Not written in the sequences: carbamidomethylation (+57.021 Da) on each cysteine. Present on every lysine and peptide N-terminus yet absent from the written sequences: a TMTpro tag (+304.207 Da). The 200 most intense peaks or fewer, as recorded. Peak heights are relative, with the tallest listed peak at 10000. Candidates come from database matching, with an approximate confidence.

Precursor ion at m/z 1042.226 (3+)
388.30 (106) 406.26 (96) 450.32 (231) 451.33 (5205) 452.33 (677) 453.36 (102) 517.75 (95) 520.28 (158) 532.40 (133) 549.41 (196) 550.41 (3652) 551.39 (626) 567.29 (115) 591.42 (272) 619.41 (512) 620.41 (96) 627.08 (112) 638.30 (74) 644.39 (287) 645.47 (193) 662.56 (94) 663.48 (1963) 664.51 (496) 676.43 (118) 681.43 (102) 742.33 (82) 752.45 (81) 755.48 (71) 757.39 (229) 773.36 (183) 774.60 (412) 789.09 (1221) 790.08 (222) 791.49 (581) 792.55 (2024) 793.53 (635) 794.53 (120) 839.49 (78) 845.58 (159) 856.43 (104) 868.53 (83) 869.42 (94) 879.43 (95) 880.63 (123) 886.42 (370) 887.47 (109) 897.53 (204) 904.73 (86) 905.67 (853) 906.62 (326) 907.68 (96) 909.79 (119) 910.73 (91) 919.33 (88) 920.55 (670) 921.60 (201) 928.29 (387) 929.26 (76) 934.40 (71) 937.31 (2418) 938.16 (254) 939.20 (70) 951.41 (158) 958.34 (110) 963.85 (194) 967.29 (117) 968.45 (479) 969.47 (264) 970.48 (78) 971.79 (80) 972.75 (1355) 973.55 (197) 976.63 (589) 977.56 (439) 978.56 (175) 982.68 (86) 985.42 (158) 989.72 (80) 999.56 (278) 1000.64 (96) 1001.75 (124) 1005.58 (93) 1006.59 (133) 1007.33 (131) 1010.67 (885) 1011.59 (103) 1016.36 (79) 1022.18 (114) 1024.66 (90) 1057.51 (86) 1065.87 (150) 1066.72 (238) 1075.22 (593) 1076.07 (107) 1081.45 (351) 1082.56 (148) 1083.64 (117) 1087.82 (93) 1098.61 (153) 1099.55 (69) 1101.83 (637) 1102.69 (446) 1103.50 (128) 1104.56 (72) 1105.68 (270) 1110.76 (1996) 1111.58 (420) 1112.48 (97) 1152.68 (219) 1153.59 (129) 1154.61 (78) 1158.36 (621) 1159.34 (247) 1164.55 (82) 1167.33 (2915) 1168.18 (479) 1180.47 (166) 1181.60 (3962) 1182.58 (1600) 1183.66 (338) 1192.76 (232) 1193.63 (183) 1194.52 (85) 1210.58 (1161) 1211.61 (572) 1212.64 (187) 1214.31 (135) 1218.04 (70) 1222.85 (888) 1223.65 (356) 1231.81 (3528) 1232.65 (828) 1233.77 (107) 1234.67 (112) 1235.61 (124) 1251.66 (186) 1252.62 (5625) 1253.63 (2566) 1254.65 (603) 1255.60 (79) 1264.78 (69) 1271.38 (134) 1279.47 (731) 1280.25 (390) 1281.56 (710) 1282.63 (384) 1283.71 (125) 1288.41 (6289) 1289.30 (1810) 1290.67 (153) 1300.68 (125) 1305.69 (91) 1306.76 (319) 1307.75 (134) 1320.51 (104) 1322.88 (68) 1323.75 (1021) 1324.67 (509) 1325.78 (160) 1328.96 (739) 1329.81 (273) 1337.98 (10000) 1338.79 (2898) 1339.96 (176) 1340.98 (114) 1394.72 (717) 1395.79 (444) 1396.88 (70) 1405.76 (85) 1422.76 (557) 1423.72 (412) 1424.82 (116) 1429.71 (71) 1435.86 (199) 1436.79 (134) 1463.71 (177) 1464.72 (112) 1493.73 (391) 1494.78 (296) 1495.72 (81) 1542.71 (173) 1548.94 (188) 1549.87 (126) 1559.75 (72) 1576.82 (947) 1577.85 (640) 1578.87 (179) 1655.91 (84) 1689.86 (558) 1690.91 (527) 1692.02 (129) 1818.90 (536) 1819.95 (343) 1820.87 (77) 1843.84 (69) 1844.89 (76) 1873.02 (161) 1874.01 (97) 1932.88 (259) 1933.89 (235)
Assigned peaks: 451.33 y1+, 550.41 y2+, 663.48 y3+, 792.55 y4+, 905.67 y5+, 976.63 y6+, 1105.68 y7+, 1192.76 y8+, 1306.76 y9+, 937.31 y14++, 972.75 y15++, 619.41 b3+, 791.49 b5+, 920.55 b6+, 1181.60 b9+, 1252.62 b10+, 1576.82 b13+, 789.09 b13++, 1689.86 b14+, 1818.90 b15+, 1932.88 b16+, 1010.67 b17++, 1110.76 b19++, 1167.33 b20++, 1231.81 b21++, 1288.41 b22++, 1337.98 b23++, 1222.85 b21-H2O++, 591.42 a3+, 452.33 y1+ 13C, 551.39 y2+ 13C, 620.41 b3+ 13C, 664.51 y3+ 13C, 793.53 y4+ 13C, 906.62 y5+ 13C, 921.60 b6+ 13C, 1182.58 b9+ 13C, 1193.63 y8+ 13C, 1307.75 y9+ 13C, 1577.85 b13+ 13C, 1690.91 b14+ 13C, 1819.95 b15+ 13C, 1933.89 b16+ 13C
Peptide: TNVGDEGGFAPNILENSEALELVK
Certainty: 0.99
PTMs: only the fixed ones; Elemental formula: C125[13C]14H224N30[15N]4O46; Intensity explained: 63%; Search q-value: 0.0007; Peptide ends: one end was not made by the enzyme

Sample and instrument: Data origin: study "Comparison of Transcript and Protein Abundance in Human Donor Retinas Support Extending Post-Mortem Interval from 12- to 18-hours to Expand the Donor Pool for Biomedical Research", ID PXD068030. The sample material stems from Homo sapiens. Sample details: material: retina (macular punch inferior to fovea); mixed in multiplex: post-mortem interval 12 h and 18 h, 7 donors; fraction: high pH fraction 24% acetonitrile. The peptides result from digestion with trypsin. Instrument: Orbitrap Eclipse; fragmentation: CID. MS2 resolution: low (0.5 m/z tolerance).